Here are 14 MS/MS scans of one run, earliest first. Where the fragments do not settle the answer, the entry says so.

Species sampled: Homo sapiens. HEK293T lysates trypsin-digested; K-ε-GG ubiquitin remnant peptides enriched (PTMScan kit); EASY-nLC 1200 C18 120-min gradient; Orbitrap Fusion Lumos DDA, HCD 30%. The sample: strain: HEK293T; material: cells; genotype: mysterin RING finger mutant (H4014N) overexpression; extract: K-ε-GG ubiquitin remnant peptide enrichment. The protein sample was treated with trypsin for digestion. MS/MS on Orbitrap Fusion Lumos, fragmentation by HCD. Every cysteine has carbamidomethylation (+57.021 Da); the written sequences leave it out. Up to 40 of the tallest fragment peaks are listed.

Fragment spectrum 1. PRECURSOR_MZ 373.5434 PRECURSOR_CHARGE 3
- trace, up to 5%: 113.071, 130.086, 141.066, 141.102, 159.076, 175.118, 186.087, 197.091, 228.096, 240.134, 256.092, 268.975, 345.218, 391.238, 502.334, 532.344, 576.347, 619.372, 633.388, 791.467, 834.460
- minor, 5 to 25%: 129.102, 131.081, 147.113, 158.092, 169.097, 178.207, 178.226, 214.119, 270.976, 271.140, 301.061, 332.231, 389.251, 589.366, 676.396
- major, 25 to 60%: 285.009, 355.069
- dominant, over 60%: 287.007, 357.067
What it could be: {"VNASASSLK(gg)K": "90%"}
Precursor error: -0.7 ppm; Bond coverage: 7 of 9; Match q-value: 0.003; Protein's organism: Homo sapiens; Neutral mass: 1117.608 Da
What each peak is: 129.102 y_1-H2O, 130.086 y_1-NH3, 147.113 y_1, 197.091 b_2-NH3, 214.119 b_2, 389.251 y_2, 502.334 y_3, 589.366 y_4, 676.396 y_5, 834.460 y_7

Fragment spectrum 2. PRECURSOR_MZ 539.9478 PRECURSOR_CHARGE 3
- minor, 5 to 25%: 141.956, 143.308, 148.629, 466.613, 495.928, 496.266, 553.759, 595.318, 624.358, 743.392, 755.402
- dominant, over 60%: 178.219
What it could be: {"EGK(gg)SPLHMAAIHGR": "60%", "another sequence or form": "40%"}
Neutral mass: 1616.822 Da
What each peak is: 595.318 y_11^2, 624.358 y_6, 755.402 y_7

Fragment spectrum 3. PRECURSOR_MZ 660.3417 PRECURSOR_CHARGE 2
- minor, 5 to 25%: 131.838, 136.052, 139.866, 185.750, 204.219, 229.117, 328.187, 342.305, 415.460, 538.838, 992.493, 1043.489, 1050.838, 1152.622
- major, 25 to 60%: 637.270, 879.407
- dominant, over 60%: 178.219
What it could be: {"LDVIK(gg)SGCSAR": "90%"}
Precursor error: +1.9 ppm; Bond coverage: 4 of 10; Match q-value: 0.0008; Protein's organism: Homo sapiens; Neutral mass: 1318.669 Da
What each peak is: 229.117 b_2, 328.187 b_3, 637.270 y_6, 879.407 y_7, 992.493 y_8

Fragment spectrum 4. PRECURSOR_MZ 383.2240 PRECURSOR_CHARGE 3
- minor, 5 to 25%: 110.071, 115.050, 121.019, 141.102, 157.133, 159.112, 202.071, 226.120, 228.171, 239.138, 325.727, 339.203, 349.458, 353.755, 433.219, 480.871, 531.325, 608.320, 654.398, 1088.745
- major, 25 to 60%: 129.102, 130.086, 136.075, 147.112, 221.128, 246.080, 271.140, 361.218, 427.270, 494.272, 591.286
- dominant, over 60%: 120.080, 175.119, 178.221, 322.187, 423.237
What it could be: {"LK(gg)ALNATFR": "99%"}
Precursor error: -0.7 ppm; Bond coverage: 6 of 8; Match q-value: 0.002; Protein's organism: Homo sapiens; Neutral mass: 1146.650 Da
What each peak is: 120.080 immonium F, 175.119 y_1, 322.187 y_2, 339.203 b_2-NH3, 423.237 y_3, 427.270 b_3, 494.272 y_4, 591.286 y_5-NH3, 608.320 y_5, 654.398 b_5

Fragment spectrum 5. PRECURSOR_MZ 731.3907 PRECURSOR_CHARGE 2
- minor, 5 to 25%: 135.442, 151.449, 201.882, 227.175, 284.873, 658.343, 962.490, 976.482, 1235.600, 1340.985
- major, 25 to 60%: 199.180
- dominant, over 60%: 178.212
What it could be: {"IICLGDSAVGK(gg)SK": "80%", "IICLGDSAVGKSK(gg)": "10%"}
Neutral mass: 1460.767 Da
What each peak is (best match): 199.180 a_2, 227.175 b_2, 658.343 b_12^2, 962.490 y_9, 1235.600 y_11

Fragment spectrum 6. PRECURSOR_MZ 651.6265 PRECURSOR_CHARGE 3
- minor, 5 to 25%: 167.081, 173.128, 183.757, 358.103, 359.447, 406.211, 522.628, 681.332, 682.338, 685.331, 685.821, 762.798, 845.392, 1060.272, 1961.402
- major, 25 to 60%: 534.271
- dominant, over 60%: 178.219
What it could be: {"EMDAHPK(gg)ADYFGACVK": "90%"}
Precursor error: +1.0 ppm; Bond coverage: 4 of 15; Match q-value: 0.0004; Protein's organism: Homo sapiens; Neutral mass: 1951.858 Da
What each peak is: 358.103 b_3-H2O, 406.211 y_3, 534.271 y_5, 681.332 y_6, 685.331 y_11^2

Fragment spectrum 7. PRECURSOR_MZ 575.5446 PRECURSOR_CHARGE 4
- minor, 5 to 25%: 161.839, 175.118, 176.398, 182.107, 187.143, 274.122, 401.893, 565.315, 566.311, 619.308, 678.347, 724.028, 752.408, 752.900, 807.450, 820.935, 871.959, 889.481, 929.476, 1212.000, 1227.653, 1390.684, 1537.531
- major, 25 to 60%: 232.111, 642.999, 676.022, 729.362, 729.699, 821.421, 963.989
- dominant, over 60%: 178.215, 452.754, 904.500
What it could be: {"ICVANTHLYWHPK(gg)GGYIR": "99%"}
Precursor error: +0.6 ppm; Bond coverage: 12 of 17; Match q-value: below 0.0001; Protein's organism: Homo sapiens; Neutral mass: 2298.149 Da
What each peak is: 175.118 y_1, 274.122 b_2, 452.754 y_7^2, 565.315 y_5, 619.308 y_14^3, 642.999 y_15^3, 676.022 y_16^3, 729.362 y_17^3, 729.699 y_17^3 13C, 752.408 y_11^2, 807.450 y_6, 820.935 y_12^2, 904.500 y_7, 963.989 y_15^2, 1227.653 y_9, 1390.684 y_10

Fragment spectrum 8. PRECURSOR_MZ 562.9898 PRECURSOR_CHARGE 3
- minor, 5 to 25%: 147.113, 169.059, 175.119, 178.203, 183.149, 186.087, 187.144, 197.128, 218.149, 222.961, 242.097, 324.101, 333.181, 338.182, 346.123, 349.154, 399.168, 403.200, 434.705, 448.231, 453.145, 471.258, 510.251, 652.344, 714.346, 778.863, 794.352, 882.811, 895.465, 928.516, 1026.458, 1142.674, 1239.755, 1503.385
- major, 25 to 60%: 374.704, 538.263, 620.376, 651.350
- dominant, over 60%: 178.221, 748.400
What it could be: {"ANYVPALKLNQTLK(gg)": "75%", "ANYVPALK(gg)LNQTLK": "15%"}
Protein's organism: Homo sapiens; Neutral mass: 1685.948 Da
What each peak is (best match): 169.059 b_2-NH3, 186.087 b_2, 349.154 b_3, 620.376 y_10^2, 1142.674 y_9, 1239.755 y_10

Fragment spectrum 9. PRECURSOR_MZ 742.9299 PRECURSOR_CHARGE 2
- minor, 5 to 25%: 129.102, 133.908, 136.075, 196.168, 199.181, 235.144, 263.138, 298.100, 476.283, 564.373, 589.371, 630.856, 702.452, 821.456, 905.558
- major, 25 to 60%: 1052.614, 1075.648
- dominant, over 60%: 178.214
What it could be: {"VYFPYLLISK(gg)K": "98%"}
Precursor error: +0.9 ppm; Bond coverage: 5 of 10; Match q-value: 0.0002; Protein's organism: Homo sapiens; Neutral mass: 1483.845 Da
What each peak is: 129.102 y_1-H2O, 136.075 immonium Y, 235.144 a_2, 263.138 b_2, 476.283 y_3, 589.371 y_4, 702.452 y_5, 1075.648 y_8

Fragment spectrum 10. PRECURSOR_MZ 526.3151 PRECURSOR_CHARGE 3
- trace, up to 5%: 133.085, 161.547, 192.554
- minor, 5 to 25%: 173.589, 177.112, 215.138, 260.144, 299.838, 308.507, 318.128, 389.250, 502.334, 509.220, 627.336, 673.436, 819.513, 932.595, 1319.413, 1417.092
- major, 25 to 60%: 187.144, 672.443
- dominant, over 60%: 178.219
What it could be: {"TLTTDILFGLLK(gg)K": "95%"}
Precursor error: -0.1 ppm; Bond coverage: 6 of 12; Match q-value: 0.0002; Protein's organism: Homo sapiens; Neutral mass: 1575.923 Da
What each peak is: 187.144 a_2, 215.138 b_2, 318.128 internal TTD, 389.250 y_2, 502.334 y_3, 627.336 b_6-H2O, 672.443 y_5, 819.513 y_6, 932.595 y_7

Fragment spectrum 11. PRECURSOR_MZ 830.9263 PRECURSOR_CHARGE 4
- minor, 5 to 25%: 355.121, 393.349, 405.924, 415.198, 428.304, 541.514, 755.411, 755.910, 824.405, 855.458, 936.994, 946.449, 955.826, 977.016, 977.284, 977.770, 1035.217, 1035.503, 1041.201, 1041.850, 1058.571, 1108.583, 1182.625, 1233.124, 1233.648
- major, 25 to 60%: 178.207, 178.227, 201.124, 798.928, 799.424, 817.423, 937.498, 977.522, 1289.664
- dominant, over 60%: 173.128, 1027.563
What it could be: {"SIEQDAVNTFTK(gg)YISPDAAKPIPITEAMR": "90%"}
Precursor error: +0.1 ppm; Bond coverage: 9 of 28; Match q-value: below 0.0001; Protein's organism: Homo sapiens; Neutral mass: 3319.676 Da
What each peak is: 173.128 a_2, 201.124 b_2, 755.411 y_14^2, 755.910 y_14^2 13C, 798.928 y_15^2, 799.424 y_7-H2O, 817.423 y_7, 855.458 y_16^2, 936.994 y_17^2, 946.449 b_16-NH3^2, 1027.563 y_9, 1108.583 y_19^2, 1289.664 y_22^2

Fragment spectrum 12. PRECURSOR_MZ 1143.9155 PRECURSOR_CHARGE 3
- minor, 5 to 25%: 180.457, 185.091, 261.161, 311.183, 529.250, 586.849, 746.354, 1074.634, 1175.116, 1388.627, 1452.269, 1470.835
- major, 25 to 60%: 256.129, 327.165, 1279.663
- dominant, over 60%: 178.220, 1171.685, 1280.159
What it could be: {"(ac)-AAAANSGSSLPLFDCPTWAGK(gg)PPPGLHLDVVK": "60%", "another sequence or form": "40%"}
Neutral mass: 3428.725 Da
What each peak is: 185.091 b_2, 256.129 b_3, 261.161 internal LF, 327.165 b_4, 1074.634 y_10, 1171.685 y_11, 1279.663 y_22^2, 1280.159 y_22^2 13C, 1470.835 y_13

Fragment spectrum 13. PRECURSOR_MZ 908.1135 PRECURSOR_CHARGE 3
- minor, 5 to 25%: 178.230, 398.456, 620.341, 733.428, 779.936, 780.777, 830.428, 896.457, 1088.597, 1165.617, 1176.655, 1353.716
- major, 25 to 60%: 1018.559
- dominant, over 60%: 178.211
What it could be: {"TTEQDLK(gg)EYFSTFGEVLM(ox)VQVK": "60%", "another sequence or form": "40%"}
Neutral mass: 2721.319 Da
What each peak is: 620.341 y_5, 733.428 y_6, 1018.559 y_9, 1165.617 y_10, 1353.716 y_12

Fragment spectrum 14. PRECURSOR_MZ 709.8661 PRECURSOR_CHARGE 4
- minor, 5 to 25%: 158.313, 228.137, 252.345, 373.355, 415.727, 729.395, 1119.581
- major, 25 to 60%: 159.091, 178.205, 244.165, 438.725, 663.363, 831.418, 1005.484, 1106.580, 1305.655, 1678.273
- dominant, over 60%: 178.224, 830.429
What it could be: {"IK(gg)DYLEELWVQAQYITDAEGLPK": "90%"}
Precursor error: +0.8 ppm; Bond coverage: 6 of 22; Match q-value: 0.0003; Protein's organism: Homo sapiens; Neutral mass: 2835.435 Da
What each peak is: 159.091 immonium W, 244.165 y_2, 438.725 b_6^2, 729.395 b_5-H2O, 830.429 y_8, 1005.484 b_7, 1106.580 y_10, 1305.655 y_12